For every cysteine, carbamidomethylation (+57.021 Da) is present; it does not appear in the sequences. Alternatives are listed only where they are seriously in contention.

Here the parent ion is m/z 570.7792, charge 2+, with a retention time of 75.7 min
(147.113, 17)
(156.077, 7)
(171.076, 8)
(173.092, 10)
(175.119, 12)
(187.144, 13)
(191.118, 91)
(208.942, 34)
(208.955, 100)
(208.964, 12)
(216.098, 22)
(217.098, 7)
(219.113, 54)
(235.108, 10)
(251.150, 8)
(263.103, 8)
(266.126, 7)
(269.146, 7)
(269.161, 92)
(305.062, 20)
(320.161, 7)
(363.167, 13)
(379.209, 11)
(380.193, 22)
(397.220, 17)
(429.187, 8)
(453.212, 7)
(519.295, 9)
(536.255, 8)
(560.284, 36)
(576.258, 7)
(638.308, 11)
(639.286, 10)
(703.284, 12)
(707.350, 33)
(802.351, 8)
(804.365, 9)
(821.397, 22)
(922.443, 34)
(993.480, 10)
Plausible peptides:
1. FATNFYQHL, 99%
Modifications: none; Precursor mass error: +3.4 ppm; Bond coverage: 7 of 8; Measured neutral mass: 1139.544 Da; Cleavage: one end was not made by the enzyme
Matched peaks:
(147.113, 17) "unassigned"
(156.077, 7) "unassigned"
(171.076, 8) "unassigned"
(173.092, 10) "int. AT"
(175.119, 12) "unassigned"
(187.144, 13) "unassigned"
(191.118, 91) "a2"
(208.942, 34) "unassigned"
(208.955, 100) "unassigned"
(208.964, 12) "unassigned"
(216.098, 22) "int. TN"
(217.098, 7) "unassigned"
(219.113, 54) "b2"
(235.108, 10) "unassigned"
(251.150, 8) "y2-H2O"
(263.103, 8) "unassigned"
(266.126, 7) "int. QH"
(269.146, 7) "unassigned"
(269.161, 92) "y2"
(305.062, 20) "unassigned"
(320.161, 7) "b3"
(363.167, 13) "int. TNF"
(379.209, 11) "y3-H2O"
(380.193, 22) "y3-NH3"
(397.220, 17) "y3"
(429.187, 8) "int. YQH"
(453.212, 7) "y7-NH3++"
(519.295, 9) "unassigned"
(536.255, 8) "unassigned"
(560.284, 36) "y4"
(576.258, 7) "int. FYQH"
(638.308, 11) "unassigned"
(639.286, 10) "unassigned"
(703.284, 12) "unassigned"
(707.350, 33) "y5"
(802.351, 8) "unassigned"
(804.365, 9) "y6-NH3"
(821.397, 22) "y6"
(922.443, 34) "y7"
(993.480, 10) "y8"

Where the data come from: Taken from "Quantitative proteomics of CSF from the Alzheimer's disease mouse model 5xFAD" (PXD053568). The sample was sourced from Mus musculus. The sample: material: cerebrospinal fluid. Protease for the digest: trypsin. Spectra were acquired by HCD fragmentation; the instrument was Q Exactive HF.